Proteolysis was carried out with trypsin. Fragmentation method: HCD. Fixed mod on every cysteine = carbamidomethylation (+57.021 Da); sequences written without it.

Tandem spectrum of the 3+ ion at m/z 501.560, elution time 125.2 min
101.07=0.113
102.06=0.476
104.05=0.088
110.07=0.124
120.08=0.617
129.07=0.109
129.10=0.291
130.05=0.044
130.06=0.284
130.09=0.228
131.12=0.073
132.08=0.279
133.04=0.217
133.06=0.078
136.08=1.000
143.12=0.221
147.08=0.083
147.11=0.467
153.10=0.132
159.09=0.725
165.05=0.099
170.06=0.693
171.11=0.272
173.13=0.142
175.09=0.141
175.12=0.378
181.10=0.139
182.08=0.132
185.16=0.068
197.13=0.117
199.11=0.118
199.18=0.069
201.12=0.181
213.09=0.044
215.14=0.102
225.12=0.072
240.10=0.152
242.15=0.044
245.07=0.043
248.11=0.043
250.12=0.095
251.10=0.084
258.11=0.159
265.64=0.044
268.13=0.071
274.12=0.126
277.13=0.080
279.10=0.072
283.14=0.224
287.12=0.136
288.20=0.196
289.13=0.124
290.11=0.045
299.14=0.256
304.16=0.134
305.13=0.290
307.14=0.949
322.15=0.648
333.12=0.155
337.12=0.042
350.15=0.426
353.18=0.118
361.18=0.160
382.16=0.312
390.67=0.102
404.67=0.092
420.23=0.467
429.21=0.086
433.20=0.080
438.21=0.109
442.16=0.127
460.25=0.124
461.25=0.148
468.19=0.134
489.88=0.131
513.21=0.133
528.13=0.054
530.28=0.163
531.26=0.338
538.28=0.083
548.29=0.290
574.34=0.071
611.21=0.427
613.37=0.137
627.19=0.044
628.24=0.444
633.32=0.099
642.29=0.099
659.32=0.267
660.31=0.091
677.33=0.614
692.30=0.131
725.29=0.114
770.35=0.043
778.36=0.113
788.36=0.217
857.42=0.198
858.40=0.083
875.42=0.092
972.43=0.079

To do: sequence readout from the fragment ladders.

Precursor record: m/z 501.560 | charge 3+ | neutral mass 1501.658 Da.

y ions: C-terminus first, starting mass water plus a proton (19.018):
y1 147.11: +128.09 = K
y2 307.14: +160.03 = C(+57.02)
y3 420.23: +113.09 = L/I
y4 548.29: +128.06 = Q
y5 677.33: +129.04 = E
y7 875.42: +198.09 = perhaps P + T (order unknown)
From the last y ion to the intact peptide (MH+): 627.25 = residues left unassigned

b series | from N-terminus | start H+ (1.007):
b2 350.15: +349.14 = perhaps W + Y (order unknown)
b3 513.21: +163.06 = Y
b4 628.24: +115.03 = D
b5 725.29: +97.05 = P

Between the cleavages of b 725.29 and y 677.33, by the precursor mass: 101.05 = T

From these steps alone: <349.14>YDPTEQLCK. Leu and Ile weigh the same, so both are written L.

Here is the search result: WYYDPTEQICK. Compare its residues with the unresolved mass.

WY weighs 349.143, for the gap of 349.14.
The whole peptide comes to 1501.655 Da, against 1501.658 measured.

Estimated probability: 0.99
Peak labels:
mz,ion
101.07,imm. Q
102.06,imm. E
129.10,y1-H2O
130.09,y1-NH3
133.04,imm. C(cam)
136.08,imm. Y
147.11,y1
159.09,imm. W
171.11,PT-CO internal
181.10,PT-H2O internal
199.11,PT internal
213.09,DP internal
240.10,EQ-H2O internal
242.15,QI internal
251.10,YD-CO internal
258.11,EQ internal
274.12,IC internal
279.10,YD internal
289.13,y2-H2O
290.11,y2-NH3
307.14,y2
322.15,a2
350.15,b2
420.23,y3
429.21,y7-H2O²⁺
438.21,y7²⁺
442.16,YYD internal
513.21,b3
530.28,y4-H2O
531.26,y4-NH3
548.29,y4
628.24,b4
659.32,y5-H2O
677.33,y5
725.29,b5
857.42,y7-H2O
858.40,y7-NH3
875.42,y7